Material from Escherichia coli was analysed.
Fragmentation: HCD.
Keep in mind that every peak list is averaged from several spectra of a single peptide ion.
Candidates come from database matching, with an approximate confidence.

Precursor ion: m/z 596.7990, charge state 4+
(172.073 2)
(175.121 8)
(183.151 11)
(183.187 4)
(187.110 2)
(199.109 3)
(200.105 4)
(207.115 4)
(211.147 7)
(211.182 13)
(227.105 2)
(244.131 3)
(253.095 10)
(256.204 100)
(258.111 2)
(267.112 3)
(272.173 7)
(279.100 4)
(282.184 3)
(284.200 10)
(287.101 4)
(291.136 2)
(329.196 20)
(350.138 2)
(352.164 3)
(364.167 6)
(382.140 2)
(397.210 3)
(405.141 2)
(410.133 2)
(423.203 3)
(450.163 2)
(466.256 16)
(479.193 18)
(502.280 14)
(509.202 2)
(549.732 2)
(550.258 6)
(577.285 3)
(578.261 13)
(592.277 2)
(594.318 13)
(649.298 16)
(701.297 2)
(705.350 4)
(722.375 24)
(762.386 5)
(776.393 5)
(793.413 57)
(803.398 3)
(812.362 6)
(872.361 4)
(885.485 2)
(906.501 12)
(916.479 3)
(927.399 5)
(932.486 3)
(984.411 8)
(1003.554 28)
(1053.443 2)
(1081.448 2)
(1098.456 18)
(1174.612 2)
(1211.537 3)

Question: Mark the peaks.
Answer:
175.121  y1 +R
272.173  y2 +P
329.196  y3 +G
466.256  y4 +H
594.318  y5 +Q
722.375  y6 +Q
793.413  y7 +A
397.210  y7 2+
906.501  y8 +L
1003.554  y9 +P
502.280  y9 2+
1174.612  y11 +GN
284.200  b2 +[Carbamidomethyl]-LL
762.386  b6
932.486  b8 +VA
577.285  y5-NH3
705.350  y6-NH3
776.393  y7-NH3
803.398  y15-NH3 2+
256.204  a2
172.073  int(GN)
183.151  int(LP-CO)
199.109  int(PE-CO)
200.105  int(AQ)
211.147  int(LP)
227.105  int(PE)
253.095  int(HD)
267.112  int(EH)
279.100  int(YD)
282.184  int(PLA)
287.101  int(DGN)
350.138  int(AYD)
352.164  int(HDV)
364.167  int(PEH)
382.140  int(EHD)
423.203  int(HDVA)
450.163  int(YDGN)
479.193  int(PEHD)
578.261  int(PEHDV)
649.298  int(PEHDVA)

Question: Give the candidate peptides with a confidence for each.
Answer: [Carbamidomethyl]-LLPEHDVAYDGNPLAQQHGPR
Posterior probability: 98%

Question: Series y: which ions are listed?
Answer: y1, y2, y3, y4, y5, y6, y7, y8, y9 and y11.

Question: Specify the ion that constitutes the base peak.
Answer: m/z: 256.204 | Ion: a2 | Description: the first 2 residues (LL), charge 1+, minus CO